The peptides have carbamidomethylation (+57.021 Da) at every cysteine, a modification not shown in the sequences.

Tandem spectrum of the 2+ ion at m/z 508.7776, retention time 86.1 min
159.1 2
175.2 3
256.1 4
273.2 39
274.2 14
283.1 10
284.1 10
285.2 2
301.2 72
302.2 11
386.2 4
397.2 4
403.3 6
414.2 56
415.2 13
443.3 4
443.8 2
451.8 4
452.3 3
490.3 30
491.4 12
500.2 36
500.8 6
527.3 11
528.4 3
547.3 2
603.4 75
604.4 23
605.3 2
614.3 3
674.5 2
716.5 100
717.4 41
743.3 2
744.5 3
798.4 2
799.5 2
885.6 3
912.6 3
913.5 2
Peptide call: NWILSEVR, high, 99%
Calculated monoisotopic mass: 1015.5451 Da; Cleavages seen: 7 of 7; Protein: Pyruvate phosphate dikinase AMP/ATP-binding domain-containing protein (AB1Y20_016563, A0AB34IA73); Location: 483-490; Observed mass: 1015.541 Da; Stretches of unproven order: none
Interpreted peaks:
m/z 175.2: y1
m/z 274.2: y2
m/z 403.3: y3
m/z 490.3: y4
m/z 603.4: y5
m/z 716.5: y6
m/z 451.8: y7²⁺
m/z 301.2: b2
m/z 414.2: b3
m/z 527.3: b4
m/z 614.3: b5
m/z 743.3: b6
m/z 885.6: y7-NH3
m/z 283.1: b2-H2O
m/z 397.2: b3-NH3
m/z 273.2: a2
m/z 500.2: prec-H2O²⁺
m/z 159.1: Imm-W
m/z 415.2: b3 iso1
m/z 491.4: y4 iso1
m/z 528.4: b4 iso1
m/z 604.4: y5 iso1
m/z 717.4: y6 iso1

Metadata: Sample: Prymnesium parvum. Sample conditions: strain: 12B1; material: lyophilized cell pellet; extract: tryptic peptides (urea/SDS lysate). Cleaved with trypsin. Instrument used: Orbitrap Fusion. Fragmentation used: CID. The fragment scans are low resolution (about ±0.5 m/z).